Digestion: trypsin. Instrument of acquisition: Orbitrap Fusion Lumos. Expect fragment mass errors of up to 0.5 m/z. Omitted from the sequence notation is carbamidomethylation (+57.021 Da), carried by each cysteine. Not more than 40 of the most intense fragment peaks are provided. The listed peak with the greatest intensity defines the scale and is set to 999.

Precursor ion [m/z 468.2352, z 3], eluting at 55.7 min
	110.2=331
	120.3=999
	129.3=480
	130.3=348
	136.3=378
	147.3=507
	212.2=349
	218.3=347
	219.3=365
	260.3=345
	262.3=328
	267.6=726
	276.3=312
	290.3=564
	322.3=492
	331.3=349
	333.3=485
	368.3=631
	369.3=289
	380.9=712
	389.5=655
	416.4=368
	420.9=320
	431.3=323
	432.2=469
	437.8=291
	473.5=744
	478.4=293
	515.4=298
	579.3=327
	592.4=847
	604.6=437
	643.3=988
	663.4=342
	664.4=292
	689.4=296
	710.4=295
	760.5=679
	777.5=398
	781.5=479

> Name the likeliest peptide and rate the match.
M[Oxidation]FHPNPANFALK
Probability correct: 0.99
Other candidates: none close

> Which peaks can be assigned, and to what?
Imm-H 110.2, y1 147.3, y2 260.3, b5 2+ 322.3, y3 331.3, y7 2+ 380.9, b3 432.2, y8 2+ 437.8, y4 478.4, y5 592.4, b5 643.3, y6 663.4, y7 760.5

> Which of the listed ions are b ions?
b3 and b5.

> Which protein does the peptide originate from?
Peptidase M15 (SPN3US_0158, G5DEQ1), residues 1 to 12.

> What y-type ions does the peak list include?
y1, y2, y3, y4, y5, y6, y7 and y8.